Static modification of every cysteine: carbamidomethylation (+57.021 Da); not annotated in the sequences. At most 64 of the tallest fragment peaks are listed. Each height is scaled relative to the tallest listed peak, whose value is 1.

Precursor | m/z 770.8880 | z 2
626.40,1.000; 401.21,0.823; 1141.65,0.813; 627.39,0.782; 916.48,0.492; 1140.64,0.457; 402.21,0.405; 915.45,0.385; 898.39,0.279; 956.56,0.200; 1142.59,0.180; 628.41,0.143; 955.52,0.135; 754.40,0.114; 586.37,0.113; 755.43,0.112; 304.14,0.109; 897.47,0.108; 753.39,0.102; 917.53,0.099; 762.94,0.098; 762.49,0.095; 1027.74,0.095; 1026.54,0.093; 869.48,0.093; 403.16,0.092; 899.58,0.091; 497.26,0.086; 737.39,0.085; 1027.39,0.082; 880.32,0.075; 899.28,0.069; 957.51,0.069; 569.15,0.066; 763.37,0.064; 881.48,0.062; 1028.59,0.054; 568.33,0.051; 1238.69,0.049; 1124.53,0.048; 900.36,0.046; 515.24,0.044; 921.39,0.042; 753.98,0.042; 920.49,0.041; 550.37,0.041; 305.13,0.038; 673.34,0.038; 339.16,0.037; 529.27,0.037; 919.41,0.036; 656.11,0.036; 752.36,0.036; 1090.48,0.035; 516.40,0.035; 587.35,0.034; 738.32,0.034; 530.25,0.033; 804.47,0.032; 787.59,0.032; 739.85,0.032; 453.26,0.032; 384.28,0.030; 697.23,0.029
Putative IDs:
1. GGSSLLASNQPKPPGM: almost certain, 99%
Mods: none; Elemental formula: C65H109N19O22S; Calculated monoisotopic mass: 1539.7715 Da; Precursor error: -6.5 ppm; Intensity explained: 45%; Cleavages seen: 8 of 15; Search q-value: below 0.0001; Protein: Small ribosomal subunit protein uS5 (AB1Y20_004069, A0AB34J8R8); Protein positions: 270-285; Species: Prymnesium parvum; Residues whose order the peaks leave open: G1-L6, P14-M16
Fragment matches: 304.14 -> y3, 384.28 -> b5-H2O, 401.21 -> y4, 497.26 -> b6-H2O, 515.24 -> b6, 529.27 -> y5, 568.33 -> b7-H2O, 586.37 -> b7, 587.35 -> b7 13C, 626.40 -> y6, 673.34 -> b8, 737.39 -> y7-NH3, 738.32 -> y7-NH3 13C, 754.40 -> y7, 897.47 -> b10-H2O, 898.39 -> b10-NH3, 899.28 -> b10-NH3 13C, 915.45 -> b10, 955.52 -> y9, 1026.54 -> y10, 1140.64 -> b12

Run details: Organism: Prymnesium parvum. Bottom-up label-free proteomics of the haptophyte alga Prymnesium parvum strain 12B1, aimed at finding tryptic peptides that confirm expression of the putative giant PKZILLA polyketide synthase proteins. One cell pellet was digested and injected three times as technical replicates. The sample: strain: 12B1; material: lyophilized cell pellet; extract: tryptic peptides (urea/SDS lysate). Proteolysis: trypsin. Acquired on Orbitrap Fusion with CID. Low-resolution MS/MS; allow 0.5 m/z on fragment masses.